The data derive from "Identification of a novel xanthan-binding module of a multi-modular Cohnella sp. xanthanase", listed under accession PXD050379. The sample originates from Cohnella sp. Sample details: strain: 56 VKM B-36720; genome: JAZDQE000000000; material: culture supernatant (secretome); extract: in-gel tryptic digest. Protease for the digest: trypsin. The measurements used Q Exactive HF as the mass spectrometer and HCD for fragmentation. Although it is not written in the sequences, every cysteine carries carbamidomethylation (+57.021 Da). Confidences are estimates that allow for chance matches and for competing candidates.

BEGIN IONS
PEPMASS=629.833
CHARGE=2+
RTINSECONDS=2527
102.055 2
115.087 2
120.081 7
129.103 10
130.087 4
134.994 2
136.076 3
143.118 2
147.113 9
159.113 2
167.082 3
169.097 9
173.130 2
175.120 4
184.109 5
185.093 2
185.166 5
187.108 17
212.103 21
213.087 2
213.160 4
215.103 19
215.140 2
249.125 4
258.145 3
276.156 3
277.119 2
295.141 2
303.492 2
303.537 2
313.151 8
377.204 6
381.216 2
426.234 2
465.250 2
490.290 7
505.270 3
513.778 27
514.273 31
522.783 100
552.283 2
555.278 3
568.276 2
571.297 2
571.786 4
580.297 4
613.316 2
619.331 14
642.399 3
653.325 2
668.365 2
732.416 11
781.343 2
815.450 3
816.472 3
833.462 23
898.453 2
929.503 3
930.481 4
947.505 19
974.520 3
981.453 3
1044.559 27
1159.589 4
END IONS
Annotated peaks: 147.113 y1 +K, 276.156 y2 +E, 377.204 y3 +T, 490.290 y4 +L, 619.331 y5 +E, 732.416 y6 +L, 833.462 y7 +T, 947.505 y8 +N, 1044.559 y9 +P, 522.783 y9^2, 1159.589 y10 +D, 580.297 y10^2, 215.103 b2 +VD, 129.103 y1-H2O, 130.087 y1-NH3, 258.145 y2-H2O, 815.450 y7-H2O, 929.503 y8-H2O, 930.481 y8-NH3, 465.250 y8-H2O^2, 513.778 y9-H2O^2, 514.273 y9-NH3^2, 571.297 y10-H2O^2, 571.786 y10-NH3^2, 187.108 a2, 184.109 PN-CO internal, 185.093 DP-CO internal, 212.103 PN internal, 213.087 DP internal, 215.140 TL internal, 295.141 PNT-H2O internal, 313.151 PNT internal, 426.234 PNTL internal, 555.278 PNTLE internal, 668.365 PNTLEL internal, 102.055 imm. E
Plausible peptides:
* VDPNTLELTEK 99%
Modifications: none | Calculated monoisotopic mass: 1257.6452 Da | Cleavages seen: 10 of 10 | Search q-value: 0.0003 | Measured neutral mass: 1257.651 Da | Order taken from the database: none